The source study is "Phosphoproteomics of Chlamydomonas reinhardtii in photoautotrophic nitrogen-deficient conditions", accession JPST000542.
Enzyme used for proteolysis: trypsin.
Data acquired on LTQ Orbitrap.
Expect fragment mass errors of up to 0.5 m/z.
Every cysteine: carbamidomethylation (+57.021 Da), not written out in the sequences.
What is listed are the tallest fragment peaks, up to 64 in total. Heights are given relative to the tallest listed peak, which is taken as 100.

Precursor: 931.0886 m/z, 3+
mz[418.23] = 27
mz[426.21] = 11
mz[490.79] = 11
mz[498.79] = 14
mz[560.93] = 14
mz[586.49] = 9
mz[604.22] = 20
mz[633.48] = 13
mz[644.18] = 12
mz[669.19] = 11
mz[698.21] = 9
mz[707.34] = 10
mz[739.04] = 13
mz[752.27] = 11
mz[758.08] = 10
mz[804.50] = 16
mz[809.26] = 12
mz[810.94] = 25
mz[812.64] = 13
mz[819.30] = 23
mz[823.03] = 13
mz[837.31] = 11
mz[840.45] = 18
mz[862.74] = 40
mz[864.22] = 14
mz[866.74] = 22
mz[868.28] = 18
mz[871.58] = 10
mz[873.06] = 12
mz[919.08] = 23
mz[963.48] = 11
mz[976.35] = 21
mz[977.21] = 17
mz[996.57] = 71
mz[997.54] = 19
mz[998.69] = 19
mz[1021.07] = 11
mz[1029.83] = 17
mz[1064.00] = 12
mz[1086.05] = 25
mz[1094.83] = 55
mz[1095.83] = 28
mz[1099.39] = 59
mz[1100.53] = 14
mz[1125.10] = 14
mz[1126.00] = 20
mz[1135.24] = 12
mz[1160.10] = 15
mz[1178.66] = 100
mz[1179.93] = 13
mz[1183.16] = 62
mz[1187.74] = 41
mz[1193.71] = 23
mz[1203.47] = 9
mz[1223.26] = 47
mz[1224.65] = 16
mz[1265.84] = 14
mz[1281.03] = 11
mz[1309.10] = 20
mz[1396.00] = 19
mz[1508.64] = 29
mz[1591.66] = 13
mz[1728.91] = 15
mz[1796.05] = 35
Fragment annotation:
- 418.23: y4
- 604.22: y6 +SV
- 996.57: y10
- 498.79: y10^2
- 976.35: y21^2
- 1125.10: y24^2 +PAE
- 840.45: b10
- 1099.39: b13 +GTT
- 698.21: b17^2
- 1508.64: b18 +L
- 819.30: b19^2 +E
- 862.74: b20^2 +S
- 1796.05: b21 +A
- 1094.83: b25^2
- 1187.74: b27^2 +SV
- 1223.26: b28^2 +A
- 1309.10: b30^2 +TA
- 1224.65: b29-H3PO4^2
- 1178.66: b27-H2O^2 or b14-H2O
- 997.54: y10 iso1
- 1100.53: b13 iso1
Match: DGGAGQGPAEGTTPGAALESAPS[Phospho]GASVATAR
P(correct): 0.80
Other contenders: DGGAGQGPAEGTTPGAALESAPSGAS[Phospho]VATAR (confidence 0.10)
Too few site-determining ions to place the modification firmly.